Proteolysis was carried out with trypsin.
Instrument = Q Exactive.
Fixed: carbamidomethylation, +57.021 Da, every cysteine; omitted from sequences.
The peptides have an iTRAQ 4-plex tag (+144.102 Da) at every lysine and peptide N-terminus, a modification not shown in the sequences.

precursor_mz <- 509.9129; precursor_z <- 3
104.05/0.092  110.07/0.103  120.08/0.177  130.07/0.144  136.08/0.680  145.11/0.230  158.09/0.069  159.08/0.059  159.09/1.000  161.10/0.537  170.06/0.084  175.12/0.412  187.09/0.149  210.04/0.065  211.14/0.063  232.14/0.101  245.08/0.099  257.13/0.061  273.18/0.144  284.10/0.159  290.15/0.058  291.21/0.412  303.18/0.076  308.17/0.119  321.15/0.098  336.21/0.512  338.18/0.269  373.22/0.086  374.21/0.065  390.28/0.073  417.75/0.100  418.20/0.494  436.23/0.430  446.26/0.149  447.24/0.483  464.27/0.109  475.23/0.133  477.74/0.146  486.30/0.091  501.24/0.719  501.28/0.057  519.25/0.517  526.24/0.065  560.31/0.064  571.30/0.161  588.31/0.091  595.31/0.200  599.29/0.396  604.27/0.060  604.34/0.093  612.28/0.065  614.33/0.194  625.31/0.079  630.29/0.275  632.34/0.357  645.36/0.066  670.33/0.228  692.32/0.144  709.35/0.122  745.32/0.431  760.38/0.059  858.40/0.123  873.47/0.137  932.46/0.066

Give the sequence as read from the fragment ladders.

At charge 3+, a precursor m/z of 509.9129 gives a neutral mass of 1526.717 Da.

The y series is read from the C-terminus and starts from water plus a proton (19.018):
y1 175.12: +156.10 = R
y2 338.18: +163.06 = Y
y3 501.24: +163.06 = Y
y4 630.29: +129.05 = E
y5 745.32: +115.03 = D
y6 858.40: +113.08 = L/I
Remainder from the last y ion to MH+: 669.32 = an unresolved gap

Starting from a proton (1.007), the b series reads from the N-terminus:
b1 308.17: +307.16 = Y with the terminal +144.10
b2 436.23: +128.06 = Q
b3 599.29: +163.06 = Y
b4 670.33: +71.04 = A

Peptide match YQYAIDEYYR; calc. mass 1526.716 Da. Caveat: nothing in these steps tells L from I.

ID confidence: 99%
Annotated peaks:
mz,ion
136.08,imm Y
145.11,intact tag
158.09,y1-NH3
175.12,y1
308.17,b1
321.15,y2-NH3
338.18,y2
436.23,b2
501.24,y3
571.30,a3
599.29,b3
612.28,y4-H2O
630.29,y4
670.33,b4
745.32,y5
858.40,y6